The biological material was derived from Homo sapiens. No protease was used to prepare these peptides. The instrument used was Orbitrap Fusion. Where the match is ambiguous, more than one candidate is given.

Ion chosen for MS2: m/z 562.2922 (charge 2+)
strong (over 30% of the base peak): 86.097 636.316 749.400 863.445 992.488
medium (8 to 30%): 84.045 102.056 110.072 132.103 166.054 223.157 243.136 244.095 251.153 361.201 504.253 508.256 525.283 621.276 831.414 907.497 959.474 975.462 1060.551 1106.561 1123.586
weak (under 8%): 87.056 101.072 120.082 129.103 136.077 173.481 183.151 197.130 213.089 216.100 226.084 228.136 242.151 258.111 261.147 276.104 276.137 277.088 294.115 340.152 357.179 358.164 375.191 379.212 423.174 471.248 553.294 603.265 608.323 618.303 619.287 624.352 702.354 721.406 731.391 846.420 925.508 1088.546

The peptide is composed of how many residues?
9 residues in total.

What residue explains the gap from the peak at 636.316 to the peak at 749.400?
The two peaks differ by 113.084; this matches leucine or isoleucine (L/I), residue mass 113.084.

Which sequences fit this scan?
HLQEQLNEL (prob. 0.99)

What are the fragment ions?
imm. E-18 84.05
imm. L/I 86.10
imm. N 87.06
imm. Q 101.07
imm. E 102.06
imm. H 110.07
y1 132.10
internal-NE-28 216.10
a2 223.16
internal-NE-18 226.08
internal-LN 228.14
internal-LQ 242.15
y2-18 243.14
internal-NE 244.10
b2 251.15
internal-QE 258.11
y2 261.15
y3-18 357.18
y3-17 358.16
b3-18 361.20
y3 375.19
b3 379.21
y4-17 471.25
b4 508.26
precursor-18^2 553.29
a5 608.32
b5-18 618.30
b5-17 619.29
b5 636.32
a6 721.41
b6-18 731.39
b6 749.40
b7-17 846.42
b7 863.45
b8-17 975.46
b8 992.49
precursor 1123.59

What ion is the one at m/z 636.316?
The peak at m/z 636.316 belongs to b5, i.e. the first 5 residues (HLQEQ), charge 1+.

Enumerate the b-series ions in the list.
b2, b3, b4, b5, b6, b7 and b8.

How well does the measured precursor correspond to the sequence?
A theoretical m/z of 562.2907 puts the error at +2.6 ppm.